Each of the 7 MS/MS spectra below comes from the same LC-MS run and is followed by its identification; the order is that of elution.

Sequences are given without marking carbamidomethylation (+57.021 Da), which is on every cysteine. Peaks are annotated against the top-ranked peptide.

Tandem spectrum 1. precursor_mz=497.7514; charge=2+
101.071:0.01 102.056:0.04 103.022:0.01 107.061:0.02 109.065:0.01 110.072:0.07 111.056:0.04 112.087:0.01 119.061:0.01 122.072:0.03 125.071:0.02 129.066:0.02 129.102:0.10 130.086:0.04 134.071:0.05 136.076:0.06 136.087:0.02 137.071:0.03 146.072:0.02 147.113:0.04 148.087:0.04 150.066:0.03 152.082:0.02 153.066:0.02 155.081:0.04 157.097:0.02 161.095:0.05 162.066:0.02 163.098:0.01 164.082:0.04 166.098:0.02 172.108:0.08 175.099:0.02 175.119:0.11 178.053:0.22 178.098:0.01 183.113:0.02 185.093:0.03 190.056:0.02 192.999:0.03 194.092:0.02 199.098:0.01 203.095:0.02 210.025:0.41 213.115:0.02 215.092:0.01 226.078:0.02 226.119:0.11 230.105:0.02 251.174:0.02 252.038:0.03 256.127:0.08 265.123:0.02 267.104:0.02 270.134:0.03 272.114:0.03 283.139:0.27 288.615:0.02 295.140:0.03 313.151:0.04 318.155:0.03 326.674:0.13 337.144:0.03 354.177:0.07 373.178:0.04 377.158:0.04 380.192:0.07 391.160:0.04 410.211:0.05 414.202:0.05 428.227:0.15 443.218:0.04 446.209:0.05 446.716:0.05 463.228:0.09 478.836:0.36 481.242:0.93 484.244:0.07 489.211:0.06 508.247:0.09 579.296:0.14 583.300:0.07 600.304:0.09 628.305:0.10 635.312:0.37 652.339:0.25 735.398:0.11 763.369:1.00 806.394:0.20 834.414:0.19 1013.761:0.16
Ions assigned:
- imm. Q, 101.07
- a2, 157.10
- y2, 161.10
- b2, 185.09
- internal APG, 226.12
- b3, 256.13
- internal PGQ, 283.14
- internal APGQ, 354.18
- internal PGAPG, 380.19
- b5, 410.21
- b6-H2O, 463.23
- b6, 481.24
- b8, 635.31
- b9, 763.37
- b10, 834.41
Potential peptides: {"SPAPGAPGQAAA": 0.98}
Chemical formula: C42H67N13O15
Intensity explained: 42%
Organism: Chlamydomonas reinhardtii
Residues the ladder does not order: S1-P2, P4-G5, P7-G8

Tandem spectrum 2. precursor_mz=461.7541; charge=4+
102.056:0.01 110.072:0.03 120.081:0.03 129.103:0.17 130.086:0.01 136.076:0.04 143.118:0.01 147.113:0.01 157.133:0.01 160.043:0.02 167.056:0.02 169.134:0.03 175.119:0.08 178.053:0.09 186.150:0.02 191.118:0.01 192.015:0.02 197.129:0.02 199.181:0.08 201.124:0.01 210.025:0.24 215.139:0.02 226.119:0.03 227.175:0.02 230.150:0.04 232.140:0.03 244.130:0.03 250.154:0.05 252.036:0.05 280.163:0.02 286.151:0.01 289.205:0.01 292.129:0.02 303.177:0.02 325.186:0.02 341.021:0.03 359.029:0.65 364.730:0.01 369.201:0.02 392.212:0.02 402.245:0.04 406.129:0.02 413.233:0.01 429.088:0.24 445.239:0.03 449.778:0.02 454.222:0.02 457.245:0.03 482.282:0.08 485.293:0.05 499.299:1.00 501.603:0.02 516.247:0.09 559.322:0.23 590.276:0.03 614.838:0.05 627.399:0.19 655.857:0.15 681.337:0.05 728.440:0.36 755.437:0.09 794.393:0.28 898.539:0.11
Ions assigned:
- imm. E, 102.06
- y1, 175.12
- a2, 199.18
- b2, 227.18
- y4++, 250.15
- y2-NH3, 286.15
- y2, 303.18
- internal PVQ, 325.19
- y6++, 364.73
- y3, 402.25
- internal M[Oxidation]EE, 406.13
- y8++, 449.78
- precursor-H2O++++, 457.25
- y9++, 485.29
- y4, 499.30
- y13+++, 501.60
- y5, 627.40
- y6, 728.44
- y8, 898.54
Potential peptides: {"ILDKM[Oxidation]EEAGLTKPVQR": 0.99}
Chemical formula: C79H138N22O26S
Intensity explained: 41%
Organism: Chlamydomonas reinhardtii
Residues the ladder does not order: K4-E7, G9-L10

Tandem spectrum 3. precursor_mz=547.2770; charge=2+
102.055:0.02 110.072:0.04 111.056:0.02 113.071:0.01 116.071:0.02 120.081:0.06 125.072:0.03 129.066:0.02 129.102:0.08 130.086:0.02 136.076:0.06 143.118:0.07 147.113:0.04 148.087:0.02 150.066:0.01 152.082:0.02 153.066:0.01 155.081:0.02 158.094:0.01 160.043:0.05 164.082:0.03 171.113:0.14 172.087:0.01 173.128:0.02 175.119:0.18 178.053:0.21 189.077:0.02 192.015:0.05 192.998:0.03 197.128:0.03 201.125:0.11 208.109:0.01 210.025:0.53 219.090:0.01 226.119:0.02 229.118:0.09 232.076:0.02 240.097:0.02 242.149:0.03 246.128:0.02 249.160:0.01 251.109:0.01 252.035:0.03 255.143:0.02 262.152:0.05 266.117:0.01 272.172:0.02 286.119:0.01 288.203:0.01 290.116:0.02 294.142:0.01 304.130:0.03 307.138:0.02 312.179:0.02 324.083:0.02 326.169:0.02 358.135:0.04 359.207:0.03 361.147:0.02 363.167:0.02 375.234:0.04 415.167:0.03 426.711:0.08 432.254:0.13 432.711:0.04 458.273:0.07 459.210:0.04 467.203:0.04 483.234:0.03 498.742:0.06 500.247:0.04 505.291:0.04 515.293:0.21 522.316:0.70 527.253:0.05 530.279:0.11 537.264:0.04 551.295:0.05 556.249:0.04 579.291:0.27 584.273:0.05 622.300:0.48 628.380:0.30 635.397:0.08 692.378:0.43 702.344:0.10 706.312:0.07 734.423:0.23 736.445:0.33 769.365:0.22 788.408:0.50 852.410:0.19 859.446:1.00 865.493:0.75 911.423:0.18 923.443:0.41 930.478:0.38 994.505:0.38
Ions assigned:
- a2, 143.12
- y1-NH3, 158.09
- b2, 171.11
- y1, 175.12
- b3, 242.15
- y2, 288.20
- y7++, 426.71
- y4, 432.25
- y5-CH4SO, 515.29
- y5, 579.29
- y6-CH4SO, 628.38
- y6, 692.38
- y7-CH4SO, 788.41
- y7, 852.41
- y8-CH4SO, 859.45
- y8, 923.44
- y9-CH4SO, 930.48
Potential peptides: {"VAACLM[Oxidation]SGIR": 0.99}
Chemical formula: C44H80N14O14S2
Intensity explained: 40%
Organism: Chlamydomonas reinhardtii
Residues the ladder does not order: V1-A2, S7-G8

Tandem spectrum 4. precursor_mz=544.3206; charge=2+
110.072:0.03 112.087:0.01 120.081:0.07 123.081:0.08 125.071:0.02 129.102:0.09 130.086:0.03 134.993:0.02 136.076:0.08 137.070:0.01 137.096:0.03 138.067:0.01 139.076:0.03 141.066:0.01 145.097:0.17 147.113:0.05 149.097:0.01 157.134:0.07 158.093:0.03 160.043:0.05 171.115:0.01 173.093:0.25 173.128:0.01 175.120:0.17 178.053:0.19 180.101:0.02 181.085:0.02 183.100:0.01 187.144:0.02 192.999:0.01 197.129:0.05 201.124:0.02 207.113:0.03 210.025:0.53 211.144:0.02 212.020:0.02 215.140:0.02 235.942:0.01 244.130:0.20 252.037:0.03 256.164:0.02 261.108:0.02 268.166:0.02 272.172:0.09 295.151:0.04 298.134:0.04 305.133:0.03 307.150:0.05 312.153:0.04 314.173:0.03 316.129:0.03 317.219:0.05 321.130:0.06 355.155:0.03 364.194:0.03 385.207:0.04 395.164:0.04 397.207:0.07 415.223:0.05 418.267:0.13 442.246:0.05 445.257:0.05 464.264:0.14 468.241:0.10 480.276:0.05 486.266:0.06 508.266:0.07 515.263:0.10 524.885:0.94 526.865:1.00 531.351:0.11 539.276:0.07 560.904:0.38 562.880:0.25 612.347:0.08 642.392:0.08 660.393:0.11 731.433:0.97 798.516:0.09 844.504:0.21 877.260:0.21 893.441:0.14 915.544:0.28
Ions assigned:
- y1-H2O, 129.10
- y1-NH3, 130.09
- a2, 145.10
- y1, 147.11
- b2, 173.09
- b3, 244.13
- internal AAL, 256.16
- internal LAE, 314.17
- y3, 317.22
- internal ALAE, 385.21
- y4, 418.27
- y5, 531.35
- y6, 660.39
- y7, 731.43
- y9, 915.54
Potential peptides: {"TAALAELTAVK": 0.99}
Chemical formula: C48H86N12O16
Intensity explained: 28%
Organism: Chlamydomonas reinhardtii
Residues the ladder does not order: T1-A2, A9-V10

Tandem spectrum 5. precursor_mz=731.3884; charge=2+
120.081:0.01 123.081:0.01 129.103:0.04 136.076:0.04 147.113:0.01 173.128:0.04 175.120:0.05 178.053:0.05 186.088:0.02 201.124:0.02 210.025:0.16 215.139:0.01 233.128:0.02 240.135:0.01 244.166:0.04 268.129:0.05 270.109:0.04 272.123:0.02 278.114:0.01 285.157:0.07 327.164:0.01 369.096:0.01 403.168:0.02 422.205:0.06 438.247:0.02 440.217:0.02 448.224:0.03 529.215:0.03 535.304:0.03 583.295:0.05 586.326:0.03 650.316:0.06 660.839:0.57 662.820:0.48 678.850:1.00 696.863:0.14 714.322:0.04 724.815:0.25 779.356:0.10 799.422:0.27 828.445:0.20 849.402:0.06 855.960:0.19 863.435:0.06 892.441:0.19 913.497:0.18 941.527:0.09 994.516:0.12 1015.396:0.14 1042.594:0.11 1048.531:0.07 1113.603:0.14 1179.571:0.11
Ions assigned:
- y1-H2O, 129.10
- y1, 147.11
- b2, 186.09
- y2, 244.17
- b3-NH3, 268.13
- b3, 285.16
- b5-NH3, 440.22
- y4, 448.22
- y6, 650.32
- y7, 779.36
- y8-CH4SO, 828.45
- y8, 892.44
- b9, 913.50
- y9-CH4SO, 941.53
Potential peptides: {"QGVATLLETTGM[Oxidation]PK": 0.90}
Chemical formula: C62H108N16O22S
Intensity explained: 19%
Organism: Chlamydomonas reinhardtii
Residues the ladder does not order: Q1-G2, A4-L6, G11-M12

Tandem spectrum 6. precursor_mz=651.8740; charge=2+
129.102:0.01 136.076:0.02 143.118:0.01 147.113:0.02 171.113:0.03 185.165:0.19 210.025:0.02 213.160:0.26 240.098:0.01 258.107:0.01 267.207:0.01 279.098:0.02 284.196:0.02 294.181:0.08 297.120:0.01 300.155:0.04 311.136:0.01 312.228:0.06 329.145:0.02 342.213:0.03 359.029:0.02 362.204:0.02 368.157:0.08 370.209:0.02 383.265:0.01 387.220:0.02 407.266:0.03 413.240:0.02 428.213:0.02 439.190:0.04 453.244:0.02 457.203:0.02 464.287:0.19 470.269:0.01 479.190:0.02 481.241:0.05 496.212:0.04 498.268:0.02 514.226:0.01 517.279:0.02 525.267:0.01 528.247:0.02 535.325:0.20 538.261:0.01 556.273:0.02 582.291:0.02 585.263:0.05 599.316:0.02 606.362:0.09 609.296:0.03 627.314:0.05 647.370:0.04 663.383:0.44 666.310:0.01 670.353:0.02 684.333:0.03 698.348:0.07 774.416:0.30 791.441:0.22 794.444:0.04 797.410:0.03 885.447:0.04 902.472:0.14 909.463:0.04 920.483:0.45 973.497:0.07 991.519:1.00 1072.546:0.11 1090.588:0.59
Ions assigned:
- y1-H2O, 129.10
- internal VA-CO, 143.12
- y1, 147.11
- internal VA, 171.11
- a2, 185.17
- b2, 213.16
- internal EQ-H2O, 240.10
- internal EQ, 258.11
- internal LVA, 284.20
- y2, 294.18
- internal VAE, 300.16
- internal AEQ-H2O, 311.14
- b3, 312.23
- internal AEQ, 329.15
- b4, 383.27
- y3, 407.27
- internal LVAE, 413.24
- internal VAEQ, 428.21
- y4, 464.29
- y5, 535.33
- y6, 606.36
- y7, 663.38
- y8-NH3, 774.42
- y8, 791.44
- y9-H2O, 902.47
- y9, 920.48
- y10, 991.52
- y11, 1090.59
Potential peptides: {"VLVAEQGAAGLFK": 0.99}
Chemical formula: C60H99N15O17
Intensity explained: 78%
Organism: Chlamydomonas reinhardtii
Residues the ladder does not order: V1-L2

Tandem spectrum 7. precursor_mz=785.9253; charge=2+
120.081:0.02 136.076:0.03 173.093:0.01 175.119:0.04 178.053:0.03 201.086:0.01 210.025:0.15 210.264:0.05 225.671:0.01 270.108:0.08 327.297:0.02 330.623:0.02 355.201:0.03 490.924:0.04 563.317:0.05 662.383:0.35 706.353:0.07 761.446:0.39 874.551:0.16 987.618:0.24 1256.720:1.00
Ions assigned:
- a2, 173.09
- y1, 175.12
- b2, 201.09
- internal PGD, 270.11
- y5, 563.32
- y6, 662.38
- y7, 761.45
- y9, 987.62
- y12, 1256.72
Potential peptides: {"EANPGDLLVVTSSIR": 0.99}
Chemical formula: C67H115N19O24
Intensity explained: 78%
Organism: Chlamydomonas reinhardtii
Residues the ladder does not order: E1-A2, P4-D6, T11-I14

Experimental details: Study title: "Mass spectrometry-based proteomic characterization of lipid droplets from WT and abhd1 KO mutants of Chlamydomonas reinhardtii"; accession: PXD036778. The sample is from Chlamydomonas reinhardtii. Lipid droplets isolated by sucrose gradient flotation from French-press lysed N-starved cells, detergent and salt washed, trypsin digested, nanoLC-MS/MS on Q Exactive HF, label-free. The sample was digested using trypsin. Tandem mass spectra were obtained on Q Exactive HF.